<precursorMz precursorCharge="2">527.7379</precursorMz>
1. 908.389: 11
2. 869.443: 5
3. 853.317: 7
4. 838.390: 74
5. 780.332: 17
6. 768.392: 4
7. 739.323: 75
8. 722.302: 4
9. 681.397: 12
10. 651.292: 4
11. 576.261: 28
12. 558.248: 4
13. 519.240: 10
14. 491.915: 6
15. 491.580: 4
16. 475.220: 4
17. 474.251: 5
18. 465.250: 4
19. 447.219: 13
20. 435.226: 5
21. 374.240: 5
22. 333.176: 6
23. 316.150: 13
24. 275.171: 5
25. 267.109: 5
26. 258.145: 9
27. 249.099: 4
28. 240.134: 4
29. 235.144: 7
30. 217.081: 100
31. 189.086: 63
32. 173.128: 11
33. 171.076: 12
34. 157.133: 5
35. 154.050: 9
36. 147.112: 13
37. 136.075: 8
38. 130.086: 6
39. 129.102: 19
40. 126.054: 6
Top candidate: SEVYENGEK
Est. probability: 0.99
PTMs: none | Molecular formula: C44H67N11O19 | Explained intensity: 73% | Backbone bonds with an ion: 6 of 8 | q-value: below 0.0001 | From protein: Carboxyl transferase domain protein (CLOSTASPAR_05439, C0D841) | Protein's organism: [Clostridium] asparagiforme | Measured neutral mass: 1053.461 Da | Residues whose order the peaks leave open: S1-E2, G7-E8
Annotated peaks: 217.081 b2 | 739.323 y6 | 838.390 y7 | 189.086 a2 | 576.261 y5 | 129.102 y1-H2O | 147.112 y1 | 447.219 y4 | 316.150 b3 | 258.145 y2-H2O | 136.075 imm Y | 333.176 y3 | 130.086 y1-NH3 | 722.302 b6 | 558.248 y5-H2O | 475.220 y8-H2O++

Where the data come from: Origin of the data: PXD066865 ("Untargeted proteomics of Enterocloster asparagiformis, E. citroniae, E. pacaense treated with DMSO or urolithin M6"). Recorded for this sample: material: cell lysate; treatment: vehicle (DMSO); time: 4 h. The protein sample was treated with trypsin for digestion. The peptides were measured on Orbitrap Fusion.